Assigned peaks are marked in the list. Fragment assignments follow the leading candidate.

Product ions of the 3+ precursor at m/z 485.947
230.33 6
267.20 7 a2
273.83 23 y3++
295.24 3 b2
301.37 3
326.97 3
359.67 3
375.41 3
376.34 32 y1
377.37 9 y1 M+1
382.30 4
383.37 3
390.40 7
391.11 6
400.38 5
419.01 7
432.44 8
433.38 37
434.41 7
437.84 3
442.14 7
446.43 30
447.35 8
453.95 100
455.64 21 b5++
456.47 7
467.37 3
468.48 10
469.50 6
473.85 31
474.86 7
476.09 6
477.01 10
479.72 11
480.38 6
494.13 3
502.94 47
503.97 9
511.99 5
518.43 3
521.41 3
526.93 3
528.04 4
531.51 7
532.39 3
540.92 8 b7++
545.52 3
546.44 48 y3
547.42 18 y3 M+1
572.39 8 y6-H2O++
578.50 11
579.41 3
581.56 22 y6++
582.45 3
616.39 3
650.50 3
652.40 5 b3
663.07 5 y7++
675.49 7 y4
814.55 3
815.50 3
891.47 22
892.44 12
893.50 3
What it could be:
1. MYK[TMT6plex]EEGLK[TMT6plex] - fairly high, 95%
Bond coverage: 6 of 7
Precursor neutral mass: 1454.819 Da

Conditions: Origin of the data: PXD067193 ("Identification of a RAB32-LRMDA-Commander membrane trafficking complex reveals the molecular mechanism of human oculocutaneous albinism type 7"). Taxon: Homo sapiens. Experimental condition: material: GFP-trap pulldown from cultured cells; treatment: GFP-trap pull-down; method: TMT 10plex, high-pH fractionated, SPS-MS3, Proteome Discoverer result file. For digestion, trypsin was used. Dissociation method: CID. Fragments were measured at unit resolution, so match them within 0.5 m/z.